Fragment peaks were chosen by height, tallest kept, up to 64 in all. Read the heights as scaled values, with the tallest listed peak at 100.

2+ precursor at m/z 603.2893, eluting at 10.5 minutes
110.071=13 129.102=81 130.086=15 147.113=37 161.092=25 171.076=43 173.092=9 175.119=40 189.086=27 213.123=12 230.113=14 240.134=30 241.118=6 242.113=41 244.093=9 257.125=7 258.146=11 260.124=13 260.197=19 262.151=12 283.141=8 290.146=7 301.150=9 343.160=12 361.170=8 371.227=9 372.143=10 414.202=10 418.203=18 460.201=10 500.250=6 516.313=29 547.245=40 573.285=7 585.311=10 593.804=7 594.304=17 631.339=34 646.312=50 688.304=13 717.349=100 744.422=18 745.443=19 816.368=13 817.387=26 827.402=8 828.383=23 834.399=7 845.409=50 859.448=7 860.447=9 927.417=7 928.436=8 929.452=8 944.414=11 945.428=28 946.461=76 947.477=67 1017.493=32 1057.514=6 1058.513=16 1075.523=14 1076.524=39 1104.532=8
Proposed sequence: TSATQAVEQDR
Probability: 99%
PTMs: none; Explained intensity: 50%; Bonds covered: 10 of 10; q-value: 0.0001; Precursor neutral mass: 1204.564 Da; Residues the ladder does not order: none
Fragment assignments: 161.092 a2; 171.076 b2-H2O; 173.092 int AT; 175.119 y1; 189.086 b2; 230.113 int TQ; 242.113 b3-H2O; 244.093 int QD; 260.124 b3; 283.141 int ATQ-H2O; 290.146 y2; 301.150 int ATQ; 343.160 b4-H2O; 361.170 b4; 414.202 y7-H2O(2+); 418.203 y3; 500.250 y9-H2O(2+); 547.245 y4; 646.312 y5; 717.349 y6; 827.402 y7-H2O; 828.383 y7-NH3; 845.409 y7; 946.461 y8; 1017.493 y9; 1104.532 y10

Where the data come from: The sample was sourced from Bos taurus. The sample: strain: Holstein; material: rumen epithelium. The proteins were cleaved with trypsin. The instrument in this experiment was Q Exactive HF; ions were fragmented by HCD.